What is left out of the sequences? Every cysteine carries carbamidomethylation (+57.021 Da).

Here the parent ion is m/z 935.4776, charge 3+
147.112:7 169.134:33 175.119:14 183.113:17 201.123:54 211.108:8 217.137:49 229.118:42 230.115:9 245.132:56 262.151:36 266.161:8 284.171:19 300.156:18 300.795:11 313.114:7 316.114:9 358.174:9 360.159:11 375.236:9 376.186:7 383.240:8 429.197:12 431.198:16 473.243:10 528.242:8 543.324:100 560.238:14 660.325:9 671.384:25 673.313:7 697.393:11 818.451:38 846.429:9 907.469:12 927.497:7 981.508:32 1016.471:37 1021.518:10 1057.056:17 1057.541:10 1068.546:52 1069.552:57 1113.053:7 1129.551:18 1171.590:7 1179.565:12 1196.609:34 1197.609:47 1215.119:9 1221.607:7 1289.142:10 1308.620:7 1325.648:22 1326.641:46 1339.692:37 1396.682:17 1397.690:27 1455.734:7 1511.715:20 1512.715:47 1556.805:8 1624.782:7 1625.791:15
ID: EVFSTQADLSGITGDKDLMVSQVVHK
Est. probability: 99%
Modified residues: none | Formula: C121H198N32O42S | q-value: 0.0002 | Residues whose order the peaks leave open: E1-V2, T5-Q6, D8-L9, S10-I12, G14-L18, M19-V20, S21-V23
Fragment ions: 147.112 is y(1), 284.171 is y(2), 383.240 is y(3), 697.393 is y(6), 927.497 is y(8), 1455.734 is y(13), 1556.805 is y(14), 907.469 is y(17)^2, 1021.518 is y(19)^2, 1057.056 is y(20)^2, 1171.590 is y(22)^2, 1215.119 is y(23)^2, 229.118 is b(2), 376.186 is b(3), 266.161 is y(2)-H2O, 211.108 is b(2)-H2O, 358.174 is b(3)-H2O, 201.123 is a(2)
Likely interfering peptide: LMIDAEQSYFQPAISR (2+, m/z 934.96): 175.119 is y(1), 245.132 is b(2), 262.151 is y(2), 375.236 is y(3), 473.243 is b(4), 543.324 is y(5), 671.384 is y(6), 818.451 is y(7), 981.508 is y(8), 1068.546 is y(9), 1196.609 is y(10), 1325.648 is y(11), 1396.682 is y(12), 1511.715 is y(13), 1624.782 is y(14)

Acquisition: Derived from Rattus norvegicus. Experimental condition: strain: Sprague-Dawley; material: liver; treatment: none (standard diet alone); dose: 0 mg/kg body weight; medium: standard diet; time: 12 weeks. The sample was digested using trypsin. The mass spectrometer used was Q Exactive, with HCD as the fragmentation method.